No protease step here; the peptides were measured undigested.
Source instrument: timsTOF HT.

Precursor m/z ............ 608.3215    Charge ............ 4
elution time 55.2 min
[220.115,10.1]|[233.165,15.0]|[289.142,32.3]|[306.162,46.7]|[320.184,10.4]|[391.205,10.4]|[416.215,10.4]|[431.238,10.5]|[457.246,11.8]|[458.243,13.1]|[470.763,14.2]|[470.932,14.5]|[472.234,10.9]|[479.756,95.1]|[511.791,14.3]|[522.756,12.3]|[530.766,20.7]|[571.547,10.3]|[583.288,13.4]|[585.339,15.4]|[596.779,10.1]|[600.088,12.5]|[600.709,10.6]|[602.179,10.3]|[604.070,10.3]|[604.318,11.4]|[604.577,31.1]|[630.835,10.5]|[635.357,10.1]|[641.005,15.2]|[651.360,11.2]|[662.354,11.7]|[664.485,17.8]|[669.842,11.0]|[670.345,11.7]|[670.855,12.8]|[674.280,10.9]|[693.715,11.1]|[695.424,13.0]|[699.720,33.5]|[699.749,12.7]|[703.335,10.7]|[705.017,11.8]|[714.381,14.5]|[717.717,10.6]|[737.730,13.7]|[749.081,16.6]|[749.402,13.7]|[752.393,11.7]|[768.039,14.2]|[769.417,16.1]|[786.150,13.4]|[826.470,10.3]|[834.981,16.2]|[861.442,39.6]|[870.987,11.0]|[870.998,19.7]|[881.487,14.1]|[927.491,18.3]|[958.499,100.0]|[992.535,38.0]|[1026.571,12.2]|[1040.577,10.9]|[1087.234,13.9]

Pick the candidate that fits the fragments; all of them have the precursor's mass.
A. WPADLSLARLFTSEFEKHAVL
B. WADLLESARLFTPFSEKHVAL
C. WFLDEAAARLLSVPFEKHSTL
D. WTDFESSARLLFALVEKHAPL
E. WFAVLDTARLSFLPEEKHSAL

Answer: C
Ion matches (b and y): 1 for A, 0 for B, 11 for C, 0 for D and 3 for E.

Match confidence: 90%
Interpreted peaks:
- 320.184: y3
- 457.246: y4
- 585.339: y5
- 714.381: y6
- 861.442: y7
- 958.499: y8
- 479.756: y8++
- 834.981: y15++
- 992.535: y18++
- 699.720: y19+++
- 530.766: b9++
- 826.470: y15-NH3++
- 1040.577: y19-NH3++
- 306.162: a2
- 604.070: precursor-NH3++++
- 604.318: precursor-NH3++++ iso1